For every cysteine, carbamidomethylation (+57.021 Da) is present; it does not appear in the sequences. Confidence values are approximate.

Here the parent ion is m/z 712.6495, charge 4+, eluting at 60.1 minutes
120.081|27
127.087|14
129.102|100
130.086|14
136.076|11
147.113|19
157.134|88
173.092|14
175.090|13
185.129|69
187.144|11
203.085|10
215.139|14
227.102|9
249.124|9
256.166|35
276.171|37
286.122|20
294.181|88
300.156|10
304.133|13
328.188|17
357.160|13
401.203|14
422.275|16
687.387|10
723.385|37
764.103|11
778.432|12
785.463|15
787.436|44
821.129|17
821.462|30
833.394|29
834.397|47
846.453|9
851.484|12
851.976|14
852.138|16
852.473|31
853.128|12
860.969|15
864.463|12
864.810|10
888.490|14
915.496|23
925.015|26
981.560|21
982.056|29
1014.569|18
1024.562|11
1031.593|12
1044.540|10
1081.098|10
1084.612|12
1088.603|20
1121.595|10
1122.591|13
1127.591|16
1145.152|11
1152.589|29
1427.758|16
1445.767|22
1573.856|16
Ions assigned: 147.11 is y1 +K; 294.18 is y2 +F; 864.46 is y7; 1445.77 is y12; 723.39 is y12(2+); 1573.86 is y13 +K; 787.44 is y13(2+); 860.97 is y14(2+) +F; 1024.56 is y17(2+) +DVI; 1081.10 is y18(2+) +L; 778.43 is y20(3+) +TA; 687.39 is b7; 915.50 is b9 +LD; 1014.57 is b10 +V; 852.14 is b23(3+); 129.10 is y1-18; 130.09 is y1-17; 276.17 is y2-18; 846.45 is y7-18; 1427.76 is y12-18; 256.17 is internal ALA; 286.12 is internal AMT-18; 300.16 is internal ALD; 304.13 is internal AMT; 328.19 is internal LDV; 401.20 is internal TALD; 120.08 is Imm-F; 852.47 is b23(3+) 13C
Peptide call: KALAMTALDVIFKPELLEGIREDFK - fairly high
Modifications: none
Formula: C131H215N31O37S
Share of listed intensity explained: 49%
Backbone bonds with an ion: 11 of 24
Protein match: Xaa-Arg dipeptidase (PM20D2, Q8IYS1)
Residues: 399-423
Precursor neutral mass: 2846.569 Da

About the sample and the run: The specimen is from Homo sapiens. Ion dissociation was performed by HCD.